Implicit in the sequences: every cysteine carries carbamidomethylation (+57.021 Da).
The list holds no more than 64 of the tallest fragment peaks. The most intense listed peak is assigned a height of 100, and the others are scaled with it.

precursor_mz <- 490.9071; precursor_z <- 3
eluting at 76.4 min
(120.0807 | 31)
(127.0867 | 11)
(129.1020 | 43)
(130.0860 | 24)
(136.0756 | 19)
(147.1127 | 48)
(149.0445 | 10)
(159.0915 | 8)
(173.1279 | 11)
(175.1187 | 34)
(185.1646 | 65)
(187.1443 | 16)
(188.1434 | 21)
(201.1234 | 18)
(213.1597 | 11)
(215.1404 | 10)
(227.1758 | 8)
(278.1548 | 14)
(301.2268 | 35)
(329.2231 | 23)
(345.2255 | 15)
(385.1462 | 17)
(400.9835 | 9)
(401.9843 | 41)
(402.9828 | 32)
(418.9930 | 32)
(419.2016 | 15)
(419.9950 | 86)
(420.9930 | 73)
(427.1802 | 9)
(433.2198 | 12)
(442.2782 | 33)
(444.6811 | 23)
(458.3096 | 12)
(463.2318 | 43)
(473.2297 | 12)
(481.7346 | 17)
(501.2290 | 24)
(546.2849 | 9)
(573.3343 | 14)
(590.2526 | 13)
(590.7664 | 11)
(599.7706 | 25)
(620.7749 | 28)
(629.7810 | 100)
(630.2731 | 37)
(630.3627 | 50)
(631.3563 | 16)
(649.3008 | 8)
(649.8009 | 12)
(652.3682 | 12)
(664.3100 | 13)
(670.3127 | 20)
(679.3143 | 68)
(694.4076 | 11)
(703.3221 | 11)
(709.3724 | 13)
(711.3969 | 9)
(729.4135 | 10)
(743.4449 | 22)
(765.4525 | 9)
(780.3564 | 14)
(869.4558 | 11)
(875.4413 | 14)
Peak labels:
120.0807  Imm-F
175.1187  y(1)
185.1646  a(2)
213.1597  b(2)
345.2255  y(3)
442.2782  y(4)
620.7749  y(11)-H2O(2+)
629.7810  y(11)(2+)
670.3127  y(12)-H2O(2+)
679.3143  y(12)(2+)
Best candidate: IVSMDANFLPVAR with a calcium ion in place of two protons (+37.947 Da) (unlocalised), probability 0.25
Precursor neutral mass: 1469.699 Da

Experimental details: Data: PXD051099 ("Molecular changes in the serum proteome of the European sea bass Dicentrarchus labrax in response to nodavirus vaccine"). Species of origin: Dicentrarchus labrax. Sample details: material: blood serum. Protease used: trypsin. Spectrometer: Orbitrap Exploris 480.